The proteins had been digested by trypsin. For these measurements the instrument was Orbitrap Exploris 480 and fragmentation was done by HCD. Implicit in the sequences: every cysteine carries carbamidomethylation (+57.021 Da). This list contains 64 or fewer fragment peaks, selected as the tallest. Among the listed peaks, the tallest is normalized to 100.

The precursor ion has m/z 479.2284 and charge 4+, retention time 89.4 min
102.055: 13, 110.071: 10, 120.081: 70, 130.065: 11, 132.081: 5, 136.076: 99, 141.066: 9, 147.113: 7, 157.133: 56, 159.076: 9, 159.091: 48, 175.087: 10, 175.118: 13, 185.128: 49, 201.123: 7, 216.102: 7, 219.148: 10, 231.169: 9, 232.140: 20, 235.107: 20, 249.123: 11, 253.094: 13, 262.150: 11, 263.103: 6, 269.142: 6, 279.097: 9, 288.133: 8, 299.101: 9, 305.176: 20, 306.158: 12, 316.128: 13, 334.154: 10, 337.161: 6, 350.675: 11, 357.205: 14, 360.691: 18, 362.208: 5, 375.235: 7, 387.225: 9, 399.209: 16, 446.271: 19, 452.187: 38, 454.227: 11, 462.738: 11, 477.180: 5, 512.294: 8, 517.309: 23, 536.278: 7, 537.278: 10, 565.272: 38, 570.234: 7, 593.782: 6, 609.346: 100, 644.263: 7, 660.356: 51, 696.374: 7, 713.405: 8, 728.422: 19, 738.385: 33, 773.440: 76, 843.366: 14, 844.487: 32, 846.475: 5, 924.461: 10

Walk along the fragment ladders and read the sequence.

Converting the precursor at m/z 479.2284 (4+) to neutral mass gives 1912.884 Da.

y ions read from the C-terminal end; the starting point is water plus a proton (19.018):
y1 175.118: +156.100 = R
y2 262.150: +87.032 = S
y3 399.209: +137.059 = H
y4 512.294: +113.085 = L/I
y5 609.346: +97.052 = P
y6 738.385: +129.039 = E
y7 924.461: +186.076 = W
Between the last y ion and the whole peptide (MH+): 989.43 = unidentified residues

b ladder from the N-terminus, baseline proton = 1.007:
b ion 337.161: +336.154 = unidentified residues
b ion 452.187: +115.026 = D
b ion 565.272: +113.085 = L/I
b ion 843.366: +278.094 = a gap (could be D + Y, or F + M, or M + M(+15.99), in either order)

b 843.366 plus y 924.461 differs from the neutral mass plus two protons by 147.07 = F

Sequence with mass gaps: (336.154 Da)DL(278.094 Da)FWEPLHSR. L = Leu or Ile.

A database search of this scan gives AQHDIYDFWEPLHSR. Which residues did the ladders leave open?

AQH weighs 336.155, for the gap of 336.154.
YD weighs 278.090, for the gap of 278.094.
Whole peptide: calculated 1912.886 Da, measured 1912.884.

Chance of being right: 99%
Peak identities:
609.35 y5
136.08 imm Y
120.08 imm F
159.09 imm W
565.27 b5
452.19 b4
738.39 y6
305.18 y5(2+)
235.11 internal-DF-CO
360.69 y6-H2O(2+)
399.21 y3
843.37 b7
175.12 y1
253.09 internal-HD
102.06 imm E
316.13 internal-WE
306.16 internal-FW-CO
462.74 y7(2+)
262.15 y2
454.23 y7-NH3(2+)
537.28 a5
924.46 y7
110.07 imm H
334.15 internal-FW
279.10 internal-YD
512.29 y4
288.13 internal-WE-CO
536.28 y8(2+)
593.78 y9(2+)
263.10 internal-DF
337.16 b3